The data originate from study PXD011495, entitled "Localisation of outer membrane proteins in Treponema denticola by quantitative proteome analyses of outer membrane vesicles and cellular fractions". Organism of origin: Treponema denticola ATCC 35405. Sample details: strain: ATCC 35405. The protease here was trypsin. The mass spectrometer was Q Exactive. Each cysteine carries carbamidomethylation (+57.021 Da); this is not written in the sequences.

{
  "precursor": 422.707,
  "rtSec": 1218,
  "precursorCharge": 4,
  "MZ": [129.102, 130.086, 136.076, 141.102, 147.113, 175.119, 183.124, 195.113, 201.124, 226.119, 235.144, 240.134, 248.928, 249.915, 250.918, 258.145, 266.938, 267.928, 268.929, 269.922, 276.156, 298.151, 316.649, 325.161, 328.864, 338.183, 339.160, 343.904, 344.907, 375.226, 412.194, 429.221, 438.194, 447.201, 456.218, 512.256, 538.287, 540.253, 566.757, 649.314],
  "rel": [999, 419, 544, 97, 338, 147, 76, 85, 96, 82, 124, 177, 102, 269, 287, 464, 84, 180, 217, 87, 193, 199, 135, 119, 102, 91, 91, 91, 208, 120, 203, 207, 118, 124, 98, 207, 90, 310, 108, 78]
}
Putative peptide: (+26)-RDNQHTDKEYVEK 0.85
PTMs: an acetaldehyde adduct on the N-terminus | Cleavages seen: 10 of 12 | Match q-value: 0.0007 | Protein: Small ribosomal subunit protein uS5 (rpsE, Q73PL5) | Order not shown by the fragments: T6-D7, K8-E9
Annotation: 129.102 (y1-H2O+), 130.086 (y1-NH3+), 136.076 (imm Y), 147.113 (y1+), 183.124 (b1+), 258.145 (y2-H2O+), 276.156 (y2+), 298.151 (b2+), 325.161 (y5-H2O++), 339.160 (b5++), 375.226 (y3+), 412.194 (b3+), 438.194 (b7-H2O++), 447.201 (b7++), 512.256 (a4+), 538.287 (y4+), 540.253 (b4+), 566.757 (b9-H2O++), 649.314 (y5-H2O+)